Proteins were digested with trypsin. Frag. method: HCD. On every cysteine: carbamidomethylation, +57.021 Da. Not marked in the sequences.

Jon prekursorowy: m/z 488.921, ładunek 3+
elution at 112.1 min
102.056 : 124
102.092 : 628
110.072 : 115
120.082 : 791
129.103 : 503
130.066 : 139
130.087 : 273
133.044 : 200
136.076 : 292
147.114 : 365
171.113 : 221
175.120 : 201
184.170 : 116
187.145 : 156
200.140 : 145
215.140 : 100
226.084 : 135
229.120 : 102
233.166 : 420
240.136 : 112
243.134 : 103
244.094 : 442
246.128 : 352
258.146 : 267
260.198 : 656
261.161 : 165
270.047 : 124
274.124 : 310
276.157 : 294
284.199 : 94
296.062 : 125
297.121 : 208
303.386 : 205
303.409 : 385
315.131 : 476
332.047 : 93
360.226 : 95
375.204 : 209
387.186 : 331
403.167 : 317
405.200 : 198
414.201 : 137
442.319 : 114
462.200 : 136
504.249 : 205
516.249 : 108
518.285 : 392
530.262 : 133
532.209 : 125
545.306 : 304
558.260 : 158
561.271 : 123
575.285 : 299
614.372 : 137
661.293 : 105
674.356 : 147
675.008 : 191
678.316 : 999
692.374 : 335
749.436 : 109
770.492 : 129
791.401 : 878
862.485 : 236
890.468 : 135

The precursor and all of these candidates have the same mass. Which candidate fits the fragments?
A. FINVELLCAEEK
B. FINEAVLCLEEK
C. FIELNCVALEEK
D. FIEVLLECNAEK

Choice B, FINEAVLCLEEK.

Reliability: 99%
Peak annotations:
m/z 678.316: y(5)
m/z 791.401: y(6)
m/z 120.082: imm(F)
m/z 129.103: y(1)-18
m/z 315.131: int(NEA)
m/z 244.094: int(NE)
m/z 233.166: a(2)
m/z 518.285: y(4)
m/z 147.114: y(1)
m/z 246.128: int(LC-28)
m/z 387.186: y(3)-18
m/z 403.167: int(CLE)
m/z 274.124: int(LC)
m/z 575.285: b(5)
m/z 276.157: y(2)
m/z 130.087: y(1)-17
m/z 258.146: y(2)-18
m/z 171.113: int(AV)
m/z 375.204: b(3)
m/z 297.121: int(NEA-18)
m/z 504.249: b(4)
m/z 133.044: imm(C(cam))
m/z 405.200: y(3)
m/z 261.161: b(2)
m/z 558.260: b(5)-17
m/z 674.356: b(6)
m/z 414.201: int(NEAV)
m/z 226.084: int(NE-18)
m/z 890.468: y(7)
m/z 532.209: int(CLEE)
m/z 102.056: imm(E)
m/z 516.249: int(LCLE)
m/z 661.293: y(5)-17
m/z 243.134: int(LE)
m/z 215.140: int(LE-28)
m/z 284.199: int(AVL)